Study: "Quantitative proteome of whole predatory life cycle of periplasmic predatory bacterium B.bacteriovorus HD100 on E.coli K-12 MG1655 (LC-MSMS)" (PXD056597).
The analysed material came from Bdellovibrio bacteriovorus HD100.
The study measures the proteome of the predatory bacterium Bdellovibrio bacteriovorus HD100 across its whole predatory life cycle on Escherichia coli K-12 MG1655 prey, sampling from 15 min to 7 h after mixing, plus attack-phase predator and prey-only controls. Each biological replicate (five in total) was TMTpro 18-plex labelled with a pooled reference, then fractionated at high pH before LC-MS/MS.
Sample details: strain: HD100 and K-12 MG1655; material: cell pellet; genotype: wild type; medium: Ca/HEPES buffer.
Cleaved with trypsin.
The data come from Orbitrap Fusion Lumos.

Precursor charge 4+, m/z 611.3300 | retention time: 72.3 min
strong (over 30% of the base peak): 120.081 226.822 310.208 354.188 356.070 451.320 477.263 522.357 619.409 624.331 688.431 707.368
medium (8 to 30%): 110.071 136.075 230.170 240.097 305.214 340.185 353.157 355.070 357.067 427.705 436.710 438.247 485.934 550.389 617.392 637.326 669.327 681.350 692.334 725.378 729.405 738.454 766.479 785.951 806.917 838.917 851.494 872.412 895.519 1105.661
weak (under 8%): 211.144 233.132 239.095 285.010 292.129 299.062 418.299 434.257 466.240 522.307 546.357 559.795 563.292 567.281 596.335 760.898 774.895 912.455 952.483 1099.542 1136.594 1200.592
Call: [TMTpro]-GDFTM[Oxidation]IGGTHPIEFPAK[TMTpro] - 99%
PTMs: a TMTpro tag on the N-terminus, oxidation on M5 and a TMTpro tag on K17; Error: -0.0 ppm; Intensity explained: 62%; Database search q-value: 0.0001; Organism: Bdellovibrio bacteriovorus; Neutral mass: 2441.291 Da
Peak identities:
- immonium H, 110.071
- immonium F, 120.081
- int(PI), 211.144
- tag ion, 305.214
- y3 2+, 310.208
- int(PIE), 340.185
- int(GGTH), 353.157
- y1, 451.320
- b2, 477.263
- y2, 522.357
- a3, 596.335
- y3, 619.409
- b3, 624.331
- b10 2+, 669.327
- b4-H2O, 707.368
- b4, 725.378
- y11 2+, 729.405
- y4, 766.479
- y12 2+, 785.951
- b13 2+, 838.917
- b5, 872.412
- y5, 895.519
- b14 2+, 912.455
- b8, 1099.542
- y7, 1105.661
- b9-CH4SO, 1136.594
- b9, 1200.592